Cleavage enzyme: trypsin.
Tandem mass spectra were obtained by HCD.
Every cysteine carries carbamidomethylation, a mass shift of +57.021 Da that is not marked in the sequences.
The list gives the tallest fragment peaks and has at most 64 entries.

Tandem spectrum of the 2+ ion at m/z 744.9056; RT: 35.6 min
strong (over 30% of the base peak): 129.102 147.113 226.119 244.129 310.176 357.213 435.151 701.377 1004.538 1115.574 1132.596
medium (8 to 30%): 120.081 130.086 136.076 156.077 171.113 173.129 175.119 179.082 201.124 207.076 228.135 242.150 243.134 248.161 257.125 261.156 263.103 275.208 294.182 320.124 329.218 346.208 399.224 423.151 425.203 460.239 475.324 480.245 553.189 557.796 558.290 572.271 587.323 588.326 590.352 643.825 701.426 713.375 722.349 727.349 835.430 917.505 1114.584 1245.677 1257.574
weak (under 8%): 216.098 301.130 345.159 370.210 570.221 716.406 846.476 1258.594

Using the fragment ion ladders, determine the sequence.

The precursor, m/z 744.9056 with charge state 2+, has neutral mass 1487.797 Da.

The y ions, taken from the C-terminus, build up from water plus a proton (19.018):
y1 147.113: +128.095 = K
y2 275.208: +128.095 = K
y4 475.324: +200.116 = perhaps L/I + S, or T + V (order unknown)
y5 590.352: +115.028 = D
y7 846.476: +256.124 = a mass that would fit Q + Q
y8 917.505: +71.029 = A
y9 1004.538: +87.033 = S
y10 1132.596: +128.058 = Q
y11 1245.677: +113.081 = L/I
Subtracting the last y ion from MH+: 243.13 = perhaps D + K, or R + S (order unknown)

b ladder from the N-terminus, baseline proton = 1.007:
b2 244.129: +243.122 = perhaps D + K, or R + S (order unknown)
b3 357.213: +113.084 = L/I

These singly charged ions give only part of the sequence: {243.122}LQSA{256.124}D{200.116}KK. Each L may be isoleucine.

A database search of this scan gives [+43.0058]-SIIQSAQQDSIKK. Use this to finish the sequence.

[+43.0058]-SI accounts for the 243.122 gap (calc. 243.122).
QQ accounts for the 256.124 gap (calc. 256.117).
SI accounts for the 200.116 gap (calc. 200.116).
Peptide mass: 1487.794 Da (calculated).

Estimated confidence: almost certain
Peak assignments: 129.102 y1-18 | 130.086 y1-17 | 147.113 y1 | 173.129 int(SI-28) | 201.124 int(SI) | 216.098 int(QS) | 226.119 b2-18 | 242.150 int(IQ) | 244.129 b2 | 257.125 int(QQ) | 275.208 y2 | 329.218 a3 | 357.213 b3 | 475.324 y4 | 557.796 y10-18(2+) | 558.290 y10-17(2+) | 590.352 y5 | 701.377 y6-17 | 846.476 y7 | 917.505 y8 | 1004.538 y9 | 1114.584 y10-18 | 1115.574 y10-17 | 1132.596 y10 | 1245.677 y11